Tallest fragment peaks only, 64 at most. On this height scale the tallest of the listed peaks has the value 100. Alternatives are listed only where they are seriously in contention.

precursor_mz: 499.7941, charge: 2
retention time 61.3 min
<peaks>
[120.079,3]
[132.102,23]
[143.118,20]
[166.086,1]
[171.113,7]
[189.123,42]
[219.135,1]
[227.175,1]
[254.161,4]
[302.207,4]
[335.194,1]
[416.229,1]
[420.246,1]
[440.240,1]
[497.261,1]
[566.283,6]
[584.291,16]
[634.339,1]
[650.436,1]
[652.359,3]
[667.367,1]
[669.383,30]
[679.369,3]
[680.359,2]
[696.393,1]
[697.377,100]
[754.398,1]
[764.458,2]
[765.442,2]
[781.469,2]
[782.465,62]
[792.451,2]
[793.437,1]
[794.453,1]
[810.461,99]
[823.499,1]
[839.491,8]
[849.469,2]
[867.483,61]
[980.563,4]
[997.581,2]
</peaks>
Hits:
* RPWGSLLGL, firm, 99%
Chemical formula: C47H75N13O11
Theoretical neutral mass: 997.5709 Da
Bond coverage: 7 of 8
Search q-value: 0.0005
Source protein: Torsin-2A (TOR2A, Q5JU69)
Location: 9-17
Taxon: Homo sapiens
Stretches of unproven order: R1-P2
Matched peaks: 132.102 (y1), 189.123 (y2), 302.207 (y3), 254.161 (b2), 440.240 (b3), 497.261 (b4), 584.291 (b5), 697.377 (b6), 810.461 (b7), 867.483 (b8), 171.113 (y2-18), 566.283 (b5-18), 679.369 (b6-18), 792.451 (b7-18), 793.437 (b7-17), 849.469 (b8-18), 669.383 (a6), 782.465 (a7), 839.491 (a8), 227.175 (LL internal)

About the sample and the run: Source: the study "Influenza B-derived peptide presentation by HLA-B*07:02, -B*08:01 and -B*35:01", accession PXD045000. The biological material was derived from Homo sapiens. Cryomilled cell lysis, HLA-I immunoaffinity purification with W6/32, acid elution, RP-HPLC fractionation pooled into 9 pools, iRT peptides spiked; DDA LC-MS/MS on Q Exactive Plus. Recorded for this sample: strain: C1R.B*07:02; material: B-lymphoblastoid cells; genotype: transfected with HLA-B*07:02; treatment: uninfected; extract: HLA class I peptides immunopurified with W6/32 antibody; fraction: pool 7. The peptides were measured without protease digestion.